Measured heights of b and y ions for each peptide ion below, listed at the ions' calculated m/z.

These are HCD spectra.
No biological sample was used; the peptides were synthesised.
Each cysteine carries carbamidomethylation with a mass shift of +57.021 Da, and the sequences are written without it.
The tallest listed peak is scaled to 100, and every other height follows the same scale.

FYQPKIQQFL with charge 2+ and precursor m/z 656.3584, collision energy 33
132.102 21 y1
279.170 52 y2
311.139 60 b2
389.218 15 b6++
407.229 5 y3
439.198 30 b3
453.248 3 b7++
517.277 22 b8++
535.287 5 y4
648.372 3 y5
664.345 2 b5
776.466 11 y6
777.429 15 b6
873.519 100 y7
905.488 19 b7
1001.578 6 y8
1033.547 26 b8

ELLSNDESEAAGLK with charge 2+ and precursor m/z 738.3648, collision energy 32
147.113 8 y1
243.134 65 b2
260.197 3 y2
317.218 20 y3
356.218 7 b3
388.255 18 y4
443.250 2 b4
459.293 20 y5
517.243 1 y10++
560.759 1 y11++
588.335 11 y6
617.302 3 y12++
675.367 31 y7
804.410 24 y8
919.437 37 y9
1033.480 41 y10
1120.512 100 y11
1233.596 32 y12

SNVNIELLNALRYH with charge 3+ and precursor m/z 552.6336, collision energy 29
156.077 24 y1
202.082 100 b2
301.151 13 b3
319.140 9 y2
330.185 1 y5++
387.206 8 y6++
415.194 5 b4
443.748 13 y7++
475.241 13 y3
500.290 22 y8++
528.278 3 b5
564.812 44 y9++
588.325 16 y4
621.354 40 y10++
657.320 2 b6
659.362 16 y5
669.380 2 b12++
678.375 62 y11++
727.909 40 y12++
770.404 2 b7
773.405 44 y6
784.931 3 y13++
886.489 27 y7
999.573 14 y8
1128.616 15 y9
1241.700 1 y10

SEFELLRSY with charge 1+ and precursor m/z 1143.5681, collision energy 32
364.150 26 b3
425.214 25 y3
493.193 89 b4
606.277 46 b5
651.382 71 y5
875.462 71 b7
927.493 100 y7

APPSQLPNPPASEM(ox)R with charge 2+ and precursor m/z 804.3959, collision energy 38
169.097 62 b2
175.119 19 y1
266.150 15 b3
322.154 12 y2
353.182 15 b4
402.189 12 y7++
481.241 27 b5
594.325 46 b6
706.319 4 y6
768.877 19 y14++
803.372 46 y7
1014.467 100 y9
1127.551 8 y10
1342.642 8 y12
1439.695 19 y13

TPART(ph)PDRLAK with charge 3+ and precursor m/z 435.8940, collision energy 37
147.113 44 y1
199.108 15 b2
218.150 18 y2
244.171 15 y4++
304.134 6 b5++
331.234 10 y3
350.211 40 y6++
426.246 6 b4
487.335 36 y4
488.224 7 b8++
602.362 19 y5
602.814 9 y10++
699.415 100 y6

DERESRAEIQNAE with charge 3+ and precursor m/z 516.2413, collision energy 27
148.060 29 y1
219.098 9 y2
333.140 1 y3
487.220 12 b8++
543.762 41 b9++
607.792 57 b10++
664.813 100 b11++
700.332 55 b12++

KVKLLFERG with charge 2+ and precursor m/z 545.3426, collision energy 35
228.171 36 b2
232.140 21 y2
356.266 9 b3
361.183 9 y3
431.761 55 y7++
469.350 6 b4
481.295 6 y8++
508.251 42 y4
582.434 3 b5
621.336 82 y5
734.420 88 y6
862.515 100 y7
961.583 36 y8

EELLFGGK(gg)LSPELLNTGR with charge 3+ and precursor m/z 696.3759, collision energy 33
175.119 7 y1
232.140 4 y2
259.092 47 b2
333.188 6 y3
372.177 31 b3
447.231 29 y4
450.251 24 y8++
485.261 6 b4
493.767 4 y9++
560.315 37 y5
632.329 2 b5
643.343 1 b11++
671.378 6 y11++
673.399 31 y6
699.889 4 y12++
728.399 7 y13++
801.934 16 y14++
802.442 30 y7
858.476 7 y15++
899.495 100 y8
915.018 2 y16++
986.527 65 y9
988.510 4 b8
1099.611 31 y10
1101.594 2 b9
1188.626 2 b10
1398.770 1 y12
1455.791 3 y13

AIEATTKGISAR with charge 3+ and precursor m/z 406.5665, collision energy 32
175.119 13 y1
185.128 18 b2
246.156 3 y2
314.171 2 b3
316.198 13 y6++
333.188 18 y3
366.722 11 y7++
417.246 18 y8++
446.272 9 y4
452.764 19 y9++
503.294 100 y5
517.285 28 y10++
573.828 3 y11++
631.389 31 y6
732.436 20 y7
833.484 11 y8
904.521 3 y9

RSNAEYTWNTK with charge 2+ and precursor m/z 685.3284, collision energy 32
147.113 75 y1
248.160 100 y2
362.203 38 y3
504.730 7 b8++
548.283 16 y4
558.263 44 b5
649.330 9 y5
721.326 36 b6
822.374 72 b7
1008.453 51 b8
1122.496 51 b9
1223.544 18 b10

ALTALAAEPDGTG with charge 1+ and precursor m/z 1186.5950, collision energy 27
185.128 2 b2
286.176 8 b3
357.213 29 b4
446.188 100 y5
470.297 30 b5
541.334 47 b6
575.231 23 y6
612.372 52 b7
646.268 12 y7
717.305 11 y8
741.414 66 b8
830.389 6 y9
838.467 1 b9
901.426 2 y10
1010.515 2 b11
1111.563 4 b12

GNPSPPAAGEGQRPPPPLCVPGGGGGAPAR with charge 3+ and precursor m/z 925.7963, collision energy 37
172.072 16 b2
175.119 16 y1
269.124 15 b3
343.209 7 y3
356.156 8 b4
398.707 24 y10++
414.246 2 y4
453.209 2 b5
471.267 1 y5
528.256 3 y12++
585.310 5 y7
633.325 3 y14++
642.332 8 y8
681.851 10 y15++
699.353 19 y9
707.347 2 b15++
730.377 6 y16++
778.904 10 y17++
796.406 100 y10
804.400 2 b17++
856.954 4 y18++
895.474 10 y11
920.984 2 y19++
949.494 22 y20++
1014.016 5 y21++
1042.526 25 y22++
1055.505 10 y12
1078.045 21 y23++
1113.563 19 y24++
1162.090 59 y25++
1168.589 3 y13
1210.616 81 y26++
1254.132 13 y27++
1265.642 8 y14
1302.659 5 y28++
1362.695 7 y15
1459.747 5 y16
1556.800 25 y17

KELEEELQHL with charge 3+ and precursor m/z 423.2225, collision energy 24
132.102 43 y1
250.639 4 b4++
255.655 30 y4++
258.145 14 b2
269.161 70 y2
315.161 4 b5++
371.229 66 b3
379.682 4 b6++
397.219 62 y3
500.271 68 b4
510.303 100 y4
629.314 81 b5
639.346 58 y5
758.357 74 b6
768.389 11 y6